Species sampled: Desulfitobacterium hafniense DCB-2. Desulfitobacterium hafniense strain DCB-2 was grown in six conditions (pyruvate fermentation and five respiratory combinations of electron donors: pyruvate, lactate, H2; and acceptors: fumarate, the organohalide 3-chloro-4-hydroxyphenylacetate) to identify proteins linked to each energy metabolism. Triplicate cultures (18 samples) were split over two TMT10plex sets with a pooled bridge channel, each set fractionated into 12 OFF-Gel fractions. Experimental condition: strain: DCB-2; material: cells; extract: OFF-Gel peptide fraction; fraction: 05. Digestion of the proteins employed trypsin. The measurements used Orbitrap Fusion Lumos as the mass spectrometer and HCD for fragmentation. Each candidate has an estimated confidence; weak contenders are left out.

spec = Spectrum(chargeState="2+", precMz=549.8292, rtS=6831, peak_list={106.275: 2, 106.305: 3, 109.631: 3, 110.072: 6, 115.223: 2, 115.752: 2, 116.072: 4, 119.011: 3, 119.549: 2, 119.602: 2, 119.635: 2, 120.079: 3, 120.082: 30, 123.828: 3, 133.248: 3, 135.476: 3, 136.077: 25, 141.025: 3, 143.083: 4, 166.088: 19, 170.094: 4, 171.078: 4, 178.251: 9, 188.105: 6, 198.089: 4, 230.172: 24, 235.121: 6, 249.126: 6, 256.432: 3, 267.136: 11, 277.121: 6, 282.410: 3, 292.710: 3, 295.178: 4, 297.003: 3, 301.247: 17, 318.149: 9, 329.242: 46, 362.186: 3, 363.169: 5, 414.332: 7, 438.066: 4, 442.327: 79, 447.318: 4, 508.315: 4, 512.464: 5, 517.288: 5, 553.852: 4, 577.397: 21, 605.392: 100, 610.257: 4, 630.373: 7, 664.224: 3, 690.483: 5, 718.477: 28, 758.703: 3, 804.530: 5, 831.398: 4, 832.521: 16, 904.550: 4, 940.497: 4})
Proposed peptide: (+229.16)-VIYINTF [secure, 98%]
PTMs: a TMT 6/10/11-plex tag on the N-terminus
Calculated mass: 1097.6324 Da
Error: +10.4 ppm
From protein: Transcriptional regulator, GntR family with aminotransferase domain (Dhaf_1076, B8FZR2)
Position in protein: 301-307
Protein's organism: Desulfitobacterium hafniense
Precursor neutral mass: 1097.644 Da
Residues whose order the peaks leave open: none
Interpreted peaks: 166.088 = y1+, 267.136 = y2+, 329.242 = b1+, 442.327 = b2+, 605.392 = b3+, 718.477 = b4+, 832.521 = b5+, 249.126 = y2-H2O+, 363.169 = y3-H2O+, 301.247 = a1+, 414.332 = a2+, 577.397 = a3+, 690.483 = a4+, 804.530 = a5+, 120.082 = immonium F, 136.077 = immonium Y, 230.172 = intact tag